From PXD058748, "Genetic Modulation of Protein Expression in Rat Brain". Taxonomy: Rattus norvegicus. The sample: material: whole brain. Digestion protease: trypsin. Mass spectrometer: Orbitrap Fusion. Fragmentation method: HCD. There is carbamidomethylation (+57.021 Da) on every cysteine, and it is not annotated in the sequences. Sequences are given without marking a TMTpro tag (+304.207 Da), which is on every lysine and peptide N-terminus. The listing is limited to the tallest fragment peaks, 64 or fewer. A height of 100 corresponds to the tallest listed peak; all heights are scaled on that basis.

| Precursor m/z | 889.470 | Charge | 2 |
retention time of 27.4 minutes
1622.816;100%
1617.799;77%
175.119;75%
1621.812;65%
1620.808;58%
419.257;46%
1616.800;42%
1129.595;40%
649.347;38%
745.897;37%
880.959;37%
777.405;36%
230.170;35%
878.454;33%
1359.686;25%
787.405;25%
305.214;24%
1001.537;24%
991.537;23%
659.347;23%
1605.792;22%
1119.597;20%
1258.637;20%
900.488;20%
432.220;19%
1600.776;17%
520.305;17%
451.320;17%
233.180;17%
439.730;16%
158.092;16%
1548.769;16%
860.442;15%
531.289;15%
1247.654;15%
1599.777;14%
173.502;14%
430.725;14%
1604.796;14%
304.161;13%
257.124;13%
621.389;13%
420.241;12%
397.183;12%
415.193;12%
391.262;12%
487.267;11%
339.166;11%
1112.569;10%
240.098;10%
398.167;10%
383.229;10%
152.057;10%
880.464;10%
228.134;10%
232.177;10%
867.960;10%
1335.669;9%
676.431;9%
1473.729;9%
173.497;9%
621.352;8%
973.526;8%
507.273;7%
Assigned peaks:
175.119,y1
304.161,y2
432.220,y3
531.289,y4
659.347,y5
787.405,y6
900.488,y7
1001.537,y8
1129.595,y9
1258.637,y10
1359.686,y11
419.257,b1
520.305,b2
649.347,b3
777.405,b4
878.454,b5
991.537,b6
1119.597,b7
1247.654,b8
158.092,y1-NH3
415.193,y3-NH3
1112.569,y9-NH3
860.442,b5-H2O
973.526,b6-H2O
391.262,a1
621.352,a3
880.464,prec-H2O++
880.959,prec-NH3++
228.134,int(QV)
257.124,int(QQ)
305.214,tag ion
Interpretation: NTEQTLQQVQER
Match confidence: confident
Mods: only the fixed ones | Calculated monoisotopic mass: 1776.9291 Da | Intensity explained: 49% | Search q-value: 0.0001 | Source protein: Laminin subunit beta-2 (Lamb2, P15800) | Location: 1637-1648 | Taxon: Rattus norvegicus | Order not shown by the fragments: none